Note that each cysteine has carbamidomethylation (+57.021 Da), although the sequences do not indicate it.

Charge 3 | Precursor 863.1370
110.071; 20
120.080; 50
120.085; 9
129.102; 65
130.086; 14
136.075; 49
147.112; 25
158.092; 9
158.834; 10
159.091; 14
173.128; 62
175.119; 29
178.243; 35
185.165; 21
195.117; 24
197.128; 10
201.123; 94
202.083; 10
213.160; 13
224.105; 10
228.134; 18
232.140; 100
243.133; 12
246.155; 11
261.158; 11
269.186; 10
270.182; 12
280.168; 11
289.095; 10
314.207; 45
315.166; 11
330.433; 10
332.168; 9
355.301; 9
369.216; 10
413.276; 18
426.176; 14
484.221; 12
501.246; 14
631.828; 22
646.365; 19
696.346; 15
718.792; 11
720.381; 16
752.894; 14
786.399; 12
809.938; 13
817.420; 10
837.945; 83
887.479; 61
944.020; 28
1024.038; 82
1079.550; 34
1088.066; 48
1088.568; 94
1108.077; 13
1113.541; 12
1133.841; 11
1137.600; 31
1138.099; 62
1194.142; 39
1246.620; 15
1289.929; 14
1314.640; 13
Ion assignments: 136.075 -> imm(Y), 158.092 -> y1-17, 173.128 -> a2, 175.119 -> y1, 185.165 -> internal-VL-28, 201.123 -> b2, 213.160 -> internal-VL, 228.134 -> internal-VQ, 232.140 -> y2, 243.133 -> internal-LE, 270.182 -> internal-LVG, 289.095 -> internal-QC, 314.207 -> b3, 413.276 -> b4, 501.246 -> internal-LVQC, 631.828 -> y11^2+, 696.346 -> y12^2+, 752.894 -> y13^2+, 837.945 -> y15^2+, 887.479 -> y16^2+, 944.020 -> y17^2+, 1024.038 -> y18^2+, 1079.550 -> y19-17^2+, 1088.066 -> y19^2+, 1088.568 -> y19^2+ 13C, 1137.600 -> y20^2+, 1138.099 -> y20^2+ 13C, 1194.142 -> y21^2+
Match: TVLVQCLVGLLEPTRGEVLYDGR (99%)
Calculated mass: 2586.3840 Da; Precursor error: +2.0 ppm; Intensity explained: 66%; Bond coverage: 12 of 22; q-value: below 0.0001; Measured neutral mass: 2586.389 Da; Order not fixed by the main ion series: T1-V2, G9-L10, P13-D21

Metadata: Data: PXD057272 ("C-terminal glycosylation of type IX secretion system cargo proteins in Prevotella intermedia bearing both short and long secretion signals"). The sample was sourced from Prevotella intermedia ATCC 25611 = DSM 20706. Sample details: strain: ATCC 25611; medium: brain-heart infusion and tryptic soy broth with hemin, vitamin K and cysteine; time: 24 h growth. The protease used was trypsin. Run on Orbitrap Fusion Lumos.